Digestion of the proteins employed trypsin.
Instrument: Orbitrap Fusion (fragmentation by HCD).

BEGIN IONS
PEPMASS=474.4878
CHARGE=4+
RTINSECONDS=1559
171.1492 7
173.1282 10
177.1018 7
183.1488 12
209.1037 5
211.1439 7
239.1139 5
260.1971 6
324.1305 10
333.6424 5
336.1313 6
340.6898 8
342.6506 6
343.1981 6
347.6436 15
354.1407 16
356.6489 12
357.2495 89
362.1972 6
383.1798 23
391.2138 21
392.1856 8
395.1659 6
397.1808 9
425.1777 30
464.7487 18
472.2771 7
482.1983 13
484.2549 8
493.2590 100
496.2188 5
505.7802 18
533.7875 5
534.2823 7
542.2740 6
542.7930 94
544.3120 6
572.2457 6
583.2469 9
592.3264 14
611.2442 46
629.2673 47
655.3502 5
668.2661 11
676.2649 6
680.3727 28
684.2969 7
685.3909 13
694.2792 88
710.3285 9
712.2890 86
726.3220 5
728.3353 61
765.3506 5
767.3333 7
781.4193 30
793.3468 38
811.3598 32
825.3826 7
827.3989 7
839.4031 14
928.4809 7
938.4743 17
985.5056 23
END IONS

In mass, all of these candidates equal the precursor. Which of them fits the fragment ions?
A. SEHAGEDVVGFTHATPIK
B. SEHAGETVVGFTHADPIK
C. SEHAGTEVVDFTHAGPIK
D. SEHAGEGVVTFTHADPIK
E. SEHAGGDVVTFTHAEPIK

Selected: B, SEHAGETVVGFTHADPIK. The b and y ion matches total 6 for A, 21 for B, 14 for C, 15 for D and 5 for E.

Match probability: 0.99
Fragment ions:
* 493.2590 = y9++
* 542.7930 = y10++
* 357.2495 = y3
* 694.2792 = b7-H2O
* 712.2890 = b7
* 611.2442 = b6
* 793.3468 = b8-H2O
* 811.3598 = b8
* 781.4193 = y7
* 425.1777 = b4
* 680.3727 = y6
* 985.5056 = y9
* 391.2138 = y7++
* 464.7487 = y8++
* 354.1407 = b3
* 347.6436 = b7-H2O++
* 592.3264 = y11++
* 482.1983 = b5
* 356.6489 = b7++
* 183.1488 = int PI-CO
* 324.1305 = int HAD
* 397.1808 = b8-H2O++
* 583.2469 = a6
* 340.6898 = y6++
* 484.2549 = y9-H2O++
* 684.2969 = a7
* 928.4809 = y8
* 211.1439 = int PI
* 472.2771 = y4
* 534.2823 = y10-NH3++
* 395.1659 = int EHAG
* 336.1313 = b3-H2O
* 362.1972 = y10+++
* 260.1971 = y2
* 209.1037 = int HA
* 239.1139 = int TH
* 533.7875 = y10-H2O++